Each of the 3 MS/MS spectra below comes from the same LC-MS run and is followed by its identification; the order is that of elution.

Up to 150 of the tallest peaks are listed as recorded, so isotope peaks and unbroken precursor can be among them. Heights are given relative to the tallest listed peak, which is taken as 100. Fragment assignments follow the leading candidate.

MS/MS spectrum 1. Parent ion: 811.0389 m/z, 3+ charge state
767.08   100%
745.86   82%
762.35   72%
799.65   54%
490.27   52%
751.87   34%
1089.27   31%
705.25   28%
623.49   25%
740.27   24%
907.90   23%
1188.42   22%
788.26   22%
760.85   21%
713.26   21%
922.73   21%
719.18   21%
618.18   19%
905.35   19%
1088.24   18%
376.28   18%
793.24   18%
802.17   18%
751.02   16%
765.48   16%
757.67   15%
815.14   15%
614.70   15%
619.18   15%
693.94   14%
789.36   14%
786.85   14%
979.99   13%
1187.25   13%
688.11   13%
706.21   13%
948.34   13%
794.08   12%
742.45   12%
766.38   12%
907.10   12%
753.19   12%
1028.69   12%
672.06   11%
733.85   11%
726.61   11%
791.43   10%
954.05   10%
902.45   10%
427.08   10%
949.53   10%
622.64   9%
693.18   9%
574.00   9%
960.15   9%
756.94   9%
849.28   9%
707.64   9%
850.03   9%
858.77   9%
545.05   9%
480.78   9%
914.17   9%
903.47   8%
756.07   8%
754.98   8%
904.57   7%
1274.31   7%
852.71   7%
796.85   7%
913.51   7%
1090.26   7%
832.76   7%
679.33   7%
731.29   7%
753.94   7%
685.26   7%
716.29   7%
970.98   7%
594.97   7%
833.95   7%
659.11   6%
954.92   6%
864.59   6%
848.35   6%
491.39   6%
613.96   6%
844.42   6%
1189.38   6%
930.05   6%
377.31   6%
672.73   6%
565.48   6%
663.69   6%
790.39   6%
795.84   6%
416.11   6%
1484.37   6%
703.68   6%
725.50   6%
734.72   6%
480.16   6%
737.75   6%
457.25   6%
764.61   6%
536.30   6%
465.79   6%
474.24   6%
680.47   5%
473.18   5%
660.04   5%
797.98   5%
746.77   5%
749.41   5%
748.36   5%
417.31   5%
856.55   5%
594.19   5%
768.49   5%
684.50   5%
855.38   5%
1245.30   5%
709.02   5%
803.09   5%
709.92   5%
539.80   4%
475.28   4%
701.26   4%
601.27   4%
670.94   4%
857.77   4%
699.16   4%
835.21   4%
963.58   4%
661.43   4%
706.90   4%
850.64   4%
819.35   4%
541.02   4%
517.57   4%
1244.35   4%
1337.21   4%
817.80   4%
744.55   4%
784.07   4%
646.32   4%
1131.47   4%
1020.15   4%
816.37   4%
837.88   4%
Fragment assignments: y1+ 376.28; y1+ 13C 377.31; b2+ 416.11; y2+ 490.27; y2+ 13C 491.39; y3+ 618.18; y8++ 622.64; b4+ 659.11; y9++ 672.06; b11-H3PO4++ 693.18; y4+ 705.25; y4+ 13C 706.21; b11++ 742.45; b12-H3PO4++ 751.02; y11++ 765.48; b5+ 788.26; b5+ 13C 789.36; b12++ 799.65; b6+ or y14-H3PO4++ 902.45; b14++ 907.10; y6+ 948.34; y6+ 13C 949.53; b16++ 1028.69; b8+ 1088.24; b9+ 1187.25; y8+ 1244.35
Top candidate: [TMT6plex]-SVNEENGEVS[Phospho]EDQSQNK[TMT6plex] - high, 99%
Monoisotopic mass: 2430.0954 Da | Mass error: -0.2 ppm | Explained intensity: 24%

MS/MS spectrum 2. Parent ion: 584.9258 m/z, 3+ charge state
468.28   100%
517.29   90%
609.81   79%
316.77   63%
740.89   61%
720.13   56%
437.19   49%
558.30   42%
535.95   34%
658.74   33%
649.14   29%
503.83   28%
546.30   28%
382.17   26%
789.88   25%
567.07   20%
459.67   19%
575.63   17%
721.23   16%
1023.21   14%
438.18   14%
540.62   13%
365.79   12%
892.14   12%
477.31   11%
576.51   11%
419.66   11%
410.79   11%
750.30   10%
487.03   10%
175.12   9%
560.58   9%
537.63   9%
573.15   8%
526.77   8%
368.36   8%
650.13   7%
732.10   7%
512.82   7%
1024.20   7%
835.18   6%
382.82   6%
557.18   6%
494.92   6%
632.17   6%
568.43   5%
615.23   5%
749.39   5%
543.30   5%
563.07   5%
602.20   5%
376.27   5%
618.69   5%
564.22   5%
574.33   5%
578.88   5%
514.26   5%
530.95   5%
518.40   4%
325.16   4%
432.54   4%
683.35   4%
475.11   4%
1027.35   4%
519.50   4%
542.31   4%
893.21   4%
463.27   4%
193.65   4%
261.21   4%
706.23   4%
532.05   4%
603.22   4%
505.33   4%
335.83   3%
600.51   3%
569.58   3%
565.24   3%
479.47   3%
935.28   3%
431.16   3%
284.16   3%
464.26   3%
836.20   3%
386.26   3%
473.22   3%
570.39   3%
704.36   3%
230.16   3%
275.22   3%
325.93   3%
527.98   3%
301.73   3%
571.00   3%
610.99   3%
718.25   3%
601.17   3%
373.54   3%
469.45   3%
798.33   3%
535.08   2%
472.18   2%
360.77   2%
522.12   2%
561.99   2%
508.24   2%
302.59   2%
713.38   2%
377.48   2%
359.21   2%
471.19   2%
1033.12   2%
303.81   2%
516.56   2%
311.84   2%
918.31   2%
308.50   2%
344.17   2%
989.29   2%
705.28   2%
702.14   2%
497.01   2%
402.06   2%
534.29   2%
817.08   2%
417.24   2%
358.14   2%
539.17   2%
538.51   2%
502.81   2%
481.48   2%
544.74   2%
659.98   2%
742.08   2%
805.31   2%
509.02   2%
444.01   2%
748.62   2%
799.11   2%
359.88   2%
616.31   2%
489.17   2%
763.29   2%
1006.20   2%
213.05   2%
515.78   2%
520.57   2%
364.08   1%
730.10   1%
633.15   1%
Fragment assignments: b3-H3PO4++ 316.77; b3++ 365.79; b4-H3PO4++ 382.17; b5-H3PO4++ 410.79; y3+ 437.19; y3+ 13C 438.18; b5++ 459.67; b6-H3PO4++ 468.28; b7-H3PO4++ 503.83; b6++ 517.29; b9-H3PO4++ 609.81; y5+ 649.14; y5+ 13C 650.13; b9++ 658.74; b10-H3PO4++ 683.35; y6+ 720.13; y6+ 13C 721.23; b11-H3PO4++ 740.89; b11++ 789.88; y7+ 835.18; y7+ 13C 836.20; y8+ 892.14; y8+ 13C 893.21; b6-H3PO4+ 935.28; y9+ 1023.21; y9+ 13C 1024.20
Top candidate: [TMT6plex]-RYT[Phospho]MGDAPDFDR - high, 99%
Monoisotopic mass: 1751.7541 Da | Mass error: +0.8 ppm | Explained intensity: 57%

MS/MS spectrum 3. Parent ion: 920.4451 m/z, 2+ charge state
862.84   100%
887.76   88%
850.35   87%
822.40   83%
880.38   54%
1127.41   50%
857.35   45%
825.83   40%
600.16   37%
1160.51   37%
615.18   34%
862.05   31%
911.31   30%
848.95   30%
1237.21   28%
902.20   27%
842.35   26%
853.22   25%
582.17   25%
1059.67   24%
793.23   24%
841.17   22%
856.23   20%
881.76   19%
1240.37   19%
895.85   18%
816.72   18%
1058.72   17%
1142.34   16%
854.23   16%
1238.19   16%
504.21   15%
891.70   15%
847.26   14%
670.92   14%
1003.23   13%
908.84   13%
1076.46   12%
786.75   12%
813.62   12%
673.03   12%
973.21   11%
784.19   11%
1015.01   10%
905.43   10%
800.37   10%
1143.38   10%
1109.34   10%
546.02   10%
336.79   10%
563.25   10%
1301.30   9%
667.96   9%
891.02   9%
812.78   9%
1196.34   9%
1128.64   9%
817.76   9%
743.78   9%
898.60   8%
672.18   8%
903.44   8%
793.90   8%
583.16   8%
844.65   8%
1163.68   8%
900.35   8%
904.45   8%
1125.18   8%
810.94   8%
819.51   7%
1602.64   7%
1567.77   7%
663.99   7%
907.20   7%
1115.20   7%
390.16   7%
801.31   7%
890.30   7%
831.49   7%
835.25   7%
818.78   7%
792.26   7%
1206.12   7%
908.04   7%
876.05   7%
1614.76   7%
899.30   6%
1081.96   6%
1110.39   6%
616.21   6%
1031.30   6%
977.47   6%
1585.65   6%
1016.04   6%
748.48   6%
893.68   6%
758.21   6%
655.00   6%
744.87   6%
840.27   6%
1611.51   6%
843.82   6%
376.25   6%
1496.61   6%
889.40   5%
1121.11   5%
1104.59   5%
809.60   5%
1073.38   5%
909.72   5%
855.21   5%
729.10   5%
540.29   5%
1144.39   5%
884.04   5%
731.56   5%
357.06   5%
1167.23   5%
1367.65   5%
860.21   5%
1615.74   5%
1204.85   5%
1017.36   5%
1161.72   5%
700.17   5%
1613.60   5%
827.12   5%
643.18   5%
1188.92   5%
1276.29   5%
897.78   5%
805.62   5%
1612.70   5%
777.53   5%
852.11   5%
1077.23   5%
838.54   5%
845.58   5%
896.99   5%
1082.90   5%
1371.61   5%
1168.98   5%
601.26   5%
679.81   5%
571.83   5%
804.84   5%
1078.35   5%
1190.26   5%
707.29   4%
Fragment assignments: b2+ 546.02; y6-H2O+ 582.17; y6-H2O+ 13C 583.16; y6+ 600.16; y6+ 13C 601.26; b3-H3PO4+ 615.18; b3-H3PO4+ 13C 616.21; b4-H2O+ 792.26; b4-NH3+ 793.23; y8+ 842.35; b5-NH3+ 850.35; b6-H3PO4+ 900.35; precursor-H2O++ 911.31; y9+ 973.21; y11-H2O+ 1109.34; y11+ 1127.41; b8-H3PO4+ 1142.34; b8-H3PO4+ 13C 1143.38; y12-H3PO4+ 1196.34; b8+ 1240.37; b12-H3PO4+ 1496.61; b13-H3PO4+ 1567.77
Top candidate: [TMT6plex]-C[Carbamidomethyl]RS[Phospho]PGMLEPLGSAR - high, 98%
Monoisotopic mass: 1838.8735 Da | Mass error: +1.1 ppm | Explained intensity: 23%

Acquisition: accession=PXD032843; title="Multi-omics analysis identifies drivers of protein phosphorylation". Derived from Mus musculus. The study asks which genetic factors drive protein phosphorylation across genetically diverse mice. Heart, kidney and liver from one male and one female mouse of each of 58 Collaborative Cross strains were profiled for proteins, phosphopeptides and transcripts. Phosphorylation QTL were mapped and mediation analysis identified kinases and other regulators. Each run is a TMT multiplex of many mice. The sample was digested using trypsin. Fragmentation was carried out by CID. The fragment scans are low resolution (about ±0.5 m/z).